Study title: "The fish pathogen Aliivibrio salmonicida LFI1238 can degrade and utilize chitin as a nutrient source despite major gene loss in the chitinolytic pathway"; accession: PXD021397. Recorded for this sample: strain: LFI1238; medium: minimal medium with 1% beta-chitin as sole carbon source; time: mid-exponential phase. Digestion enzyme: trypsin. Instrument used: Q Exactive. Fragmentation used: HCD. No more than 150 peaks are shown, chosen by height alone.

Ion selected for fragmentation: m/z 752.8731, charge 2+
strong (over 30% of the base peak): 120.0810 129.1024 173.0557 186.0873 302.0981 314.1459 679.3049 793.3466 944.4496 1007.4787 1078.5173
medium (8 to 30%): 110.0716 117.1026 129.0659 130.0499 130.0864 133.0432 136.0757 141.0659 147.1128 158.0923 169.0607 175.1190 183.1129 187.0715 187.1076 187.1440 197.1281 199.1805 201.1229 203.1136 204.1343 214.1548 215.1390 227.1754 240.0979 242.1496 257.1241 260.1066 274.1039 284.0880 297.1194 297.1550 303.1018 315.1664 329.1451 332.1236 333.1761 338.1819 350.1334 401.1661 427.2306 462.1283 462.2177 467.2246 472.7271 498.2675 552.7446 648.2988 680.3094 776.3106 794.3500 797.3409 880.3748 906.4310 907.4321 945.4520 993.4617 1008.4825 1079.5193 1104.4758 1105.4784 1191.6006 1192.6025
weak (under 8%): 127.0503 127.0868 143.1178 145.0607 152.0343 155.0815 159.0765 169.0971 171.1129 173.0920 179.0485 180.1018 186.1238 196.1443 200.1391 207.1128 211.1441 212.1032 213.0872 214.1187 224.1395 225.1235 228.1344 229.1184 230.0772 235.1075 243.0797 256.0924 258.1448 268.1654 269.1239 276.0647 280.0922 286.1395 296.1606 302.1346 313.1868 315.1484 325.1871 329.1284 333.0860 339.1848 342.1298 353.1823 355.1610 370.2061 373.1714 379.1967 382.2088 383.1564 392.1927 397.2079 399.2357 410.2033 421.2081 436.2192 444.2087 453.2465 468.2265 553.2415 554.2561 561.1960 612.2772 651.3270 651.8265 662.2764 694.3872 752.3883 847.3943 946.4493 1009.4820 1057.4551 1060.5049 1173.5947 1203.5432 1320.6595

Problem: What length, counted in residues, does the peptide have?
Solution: 13 residues in total.

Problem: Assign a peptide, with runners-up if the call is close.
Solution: {"GQQLATINPDEYR": "near certain"}

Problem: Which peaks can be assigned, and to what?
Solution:
186.0873,b2
314.1459,b3
1078.5173,y9
1007.4787,y8
793.3466,y6
679.3049,y5
1079.5193,y9+i
169.0607,b2-NH3
175.1190,y1
1008.4825,y8+i
906.4310,y7
338.1819,y2
297.1194,b3-NH3
1191.6006,y10
467.2246,y3
794.3500,y6+i
1192.6025,y10+i
136.0757,imm. Y
907.4321,y7+i
680.3094,y5+i
158.0923,a2
427.2306,b4
498.2675,b5
662.2764,y5-NH3
315.1484,b3+i
1060.5049,y9-H2O
313.1868,QLA internal
410.2033,b4-NH3
339.1848,y2+i
651.3270,y11-H2O(2+)
399.2357,a4
342.1298,PDE internal
325.1871,INP internal
468.2265,y3+i
651.8265,y11-H2O(2+)+i
370.2061,QQL internal
694.3872,b7-H2O
1173.5947,y10-H2O
1009.4820,y8+2i

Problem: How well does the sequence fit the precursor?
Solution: Error in ppm: -0.1 (calculated m/z 752.8732).

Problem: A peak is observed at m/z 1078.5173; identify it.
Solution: m/z 1078.5173 is labelled y9, which refers to the last 9 residues (ATINPDEYR), charge 1+.